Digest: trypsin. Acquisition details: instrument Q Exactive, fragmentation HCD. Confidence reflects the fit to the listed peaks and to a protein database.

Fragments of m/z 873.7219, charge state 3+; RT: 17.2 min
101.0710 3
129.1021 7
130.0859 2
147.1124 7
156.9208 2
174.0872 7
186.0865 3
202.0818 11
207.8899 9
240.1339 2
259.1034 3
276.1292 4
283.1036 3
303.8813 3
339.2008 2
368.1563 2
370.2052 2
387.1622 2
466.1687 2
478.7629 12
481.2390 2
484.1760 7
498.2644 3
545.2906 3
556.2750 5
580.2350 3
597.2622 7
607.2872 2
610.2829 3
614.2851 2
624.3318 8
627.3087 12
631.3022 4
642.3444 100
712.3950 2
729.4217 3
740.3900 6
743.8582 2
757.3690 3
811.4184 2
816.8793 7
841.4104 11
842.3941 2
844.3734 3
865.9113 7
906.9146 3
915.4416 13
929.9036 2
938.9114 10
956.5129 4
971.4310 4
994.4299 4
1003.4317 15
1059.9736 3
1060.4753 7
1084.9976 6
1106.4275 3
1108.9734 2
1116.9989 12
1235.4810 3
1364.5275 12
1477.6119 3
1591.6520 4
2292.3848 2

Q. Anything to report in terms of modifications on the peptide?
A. Reportable modification: yes; oxidation on M10.

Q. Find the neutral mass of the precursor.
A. (m/z − 1.00728) × 3 = 2618.144 Da.

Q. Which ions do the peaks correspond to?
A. y1+ at 147.1124 | y5+ at 545.2906 | y6+ at 642.3444 | y7+ at 757.3690 | y9+ at 956.5129 | y15++ at 816.8793 | y17++ at 938.9114 | y18++ at 1003.4317 | y19++ at 1059.9736 | y20++ at 1116.9989 | b2+ at 202.0818 | b3+ at 259.1034 | b4+ at 387.1622 | b6+ at 614.2851 | y1-H2O+ at 129.1021 | y1-NH3+ at 130.0859 | y6-H2O+ at 624.3318 | y17-CH4SO++ at 906.9146 | y17-H2O++ at 929.9036 | y18-CH4SO++ at 971.4310 | y18-H2O++ at 994.4299 | y20-CH4SO++ at 1084.9976 | b5-NH3+ at 484.1760 | b6-NH3+ at 597.2622 | a2+ at 174.0872 | internal GQ at 186.0865 | imm(Q) at 101.0710 | y19++ iso1 at 1060.4753

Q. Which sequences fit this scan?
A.
  NSGQNLEEDM[Oxidation]GQSEQKADPPATEK 99%

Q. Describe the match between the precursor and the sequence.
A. The error is +1.4 ppm, given a calculated m/z of 873.7207.

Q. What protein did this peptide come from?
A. GrpE protein homolog 1, mitochondrial (GRPEL1, Q9HAV7), residues 35 to 58.

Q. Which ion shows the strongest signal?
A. You are looking at y6+ at m/z 642.3444, which corresponds to the last 6 residues (PPATEK), charge 1+.